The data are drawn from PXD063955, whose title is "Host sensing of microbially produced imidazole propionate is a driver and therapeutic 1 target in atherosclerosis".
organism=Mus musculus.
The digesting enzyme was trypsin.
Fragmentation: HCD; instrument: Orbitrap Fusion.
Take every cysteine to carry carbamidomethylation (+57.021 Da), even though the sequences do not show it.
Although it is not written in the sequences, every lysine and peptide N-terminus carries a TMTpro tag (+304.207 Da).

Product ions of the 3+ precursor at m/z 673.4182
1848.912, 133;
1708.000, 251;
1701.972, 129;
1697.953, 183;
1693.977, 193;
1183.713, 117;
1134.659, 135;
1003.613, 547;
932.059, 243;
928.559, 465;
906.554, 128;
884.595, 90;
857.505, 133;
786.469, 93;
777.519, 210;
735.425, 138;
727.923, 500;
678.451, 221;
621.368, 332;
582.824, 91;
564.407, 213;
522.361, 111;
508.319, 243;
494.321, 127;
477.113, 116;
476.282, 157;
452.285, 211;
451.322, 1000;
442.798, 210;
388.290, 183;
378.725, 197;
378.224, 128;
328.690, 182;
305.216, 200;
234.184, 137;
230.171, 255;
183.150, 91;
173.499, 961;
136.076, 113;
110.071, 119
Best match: FKMPEVNIK (0.99)
Modifications: only the fixed ones
Calculated mass: 2017.2216 Da
Matched intensity: 46%
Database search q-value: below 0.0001
Taxon: Mus musculus
Order not shown by the fragments: none
Annotation: {"y1": 451.322, "y6": 1003.613, "b7(2+)": 727.923, "b5(2+)": 621.368, "b3(2+)": 508.319, "y3": 678.451, "y2": 564.407, "b1": 452.285, "b2(2+)": 442.798, "y4": 777.519, "whole tag": 305.216, "y7": 1134.659, "y5": 906.554, "b2": 884.595}